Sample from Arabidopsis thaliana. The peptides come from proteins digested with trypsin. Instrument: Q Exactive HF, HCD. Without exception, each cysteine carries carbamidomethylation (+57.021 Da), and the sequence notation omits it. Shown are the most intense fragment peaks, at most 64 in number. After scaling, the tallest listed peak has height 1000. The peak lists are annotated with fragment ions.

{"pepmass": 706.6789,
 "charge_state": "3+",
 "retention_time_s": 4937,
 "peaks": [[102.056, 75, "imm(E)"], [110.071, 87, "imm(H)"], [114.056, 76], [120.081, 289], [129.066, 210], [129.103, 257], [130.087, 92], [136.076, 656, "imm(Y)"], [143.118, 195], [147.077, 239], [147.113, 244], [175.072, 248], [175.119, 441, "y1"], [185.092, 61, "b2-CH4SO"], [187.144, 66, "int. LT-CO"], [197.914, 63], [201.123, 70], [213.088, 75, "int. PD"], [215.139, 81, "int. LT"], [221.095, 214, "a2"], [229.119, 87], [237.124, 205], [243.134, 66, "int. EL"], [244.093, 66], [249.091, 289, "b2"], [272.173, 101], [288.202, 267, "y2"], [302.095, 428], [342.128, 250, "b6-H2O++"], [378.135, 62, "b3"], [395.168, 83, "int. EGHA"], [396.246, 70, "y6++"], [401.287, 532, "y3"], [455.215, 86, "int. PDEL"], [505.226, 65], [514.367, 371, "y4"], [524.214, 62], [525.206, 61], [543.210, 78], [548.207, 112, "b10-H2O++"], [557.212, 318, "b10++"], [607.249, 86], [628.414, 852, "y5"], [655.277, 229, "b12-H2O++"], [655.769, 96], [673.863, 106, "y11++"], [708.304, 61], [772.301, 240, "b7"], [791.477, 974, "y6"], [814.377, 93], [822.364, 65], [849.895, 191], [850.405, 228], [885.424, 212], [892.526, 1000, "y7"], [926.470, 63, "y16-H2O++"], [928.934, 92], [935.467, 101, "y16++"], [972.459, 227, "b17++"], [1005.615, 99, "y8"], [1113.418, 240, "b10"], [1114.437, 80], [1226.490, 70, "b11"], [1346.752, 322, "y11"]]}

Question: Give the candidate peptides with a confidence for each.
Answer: M(ox)TEEGHAPDELTYNILIR, 99%

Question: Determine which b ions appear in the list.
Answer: b2, b3, b7, b10, b11 and b17.